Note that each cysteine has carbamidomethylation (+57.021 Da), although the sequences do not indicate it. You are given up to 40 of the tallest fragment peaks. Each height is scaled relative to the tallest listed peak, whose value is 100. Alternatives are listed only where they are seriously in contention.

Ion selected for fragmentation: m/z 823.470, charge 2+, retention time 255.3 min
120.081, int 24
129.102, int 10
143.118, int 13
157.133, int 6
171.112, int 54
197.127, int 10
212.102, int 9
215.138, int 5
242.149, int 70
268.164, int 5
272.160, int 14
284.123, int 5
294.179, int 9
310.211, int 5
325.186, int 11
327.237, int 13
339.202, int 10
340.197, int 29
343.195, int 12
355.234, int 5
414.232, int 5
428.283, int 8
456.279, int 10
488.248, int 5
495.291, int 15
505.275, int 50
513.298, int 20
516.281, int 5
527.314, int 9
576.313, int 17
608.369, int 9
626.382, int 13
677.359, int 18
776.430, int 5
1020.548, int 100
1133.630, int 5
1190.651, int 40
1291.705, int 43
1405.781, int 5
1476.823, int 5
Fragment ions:
ion	m/z
y(2) +KF	294.18
y(4) +PN	505.28
y(5) +A	576.31
y(6) +T	677.36
y(7) +V	776.43
y(9) +PF	1020.55
y(10) +L	1133.63
y(11) +G	1190.65
y(12) +T	1291.71
b(2) +VA	171.11
b(3) +A	242.15
b(4) +L	355.23
b(5) +T	456.28
b(6) +G	513.30
b(7) +L	626.38
y(4)-17	488.25
b(6)-18	495.29
b(7)-18	608.37
a(2)	143.12
a(4)	327.24
a(5)	428.28
int(LT-18)	197.13
int(PN)	212.10
int(LT)	215.14
int(GLP)	268.16
int(LTG)	272.16
int(PNK)	340.20
int(ALTG)	343.20
int(PFVTA)	516.28
imm(F)	120.08
Peptide: VAALTGLPFVTAPNKF
Certainty: firm, 99%
Mods: none; Elemental formula: C79H124N18O20; Calculated monoisotopic mass: 1644.9239 Da; Explained intensity: 90%; Backbone bonds with an ion: 11 of 15; From protein: Fumarate hydratase, mitochondrial (FH, P07954); Measured neutral mass: 1644.925 Da; Residues whose order the peaks leave open: V1-A2, P8-F9, P13-N14, K15-F16

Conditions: Sampled organism(s): Homo sapiens. Experimental condition: fraction: 02. Dissociation method: HCD.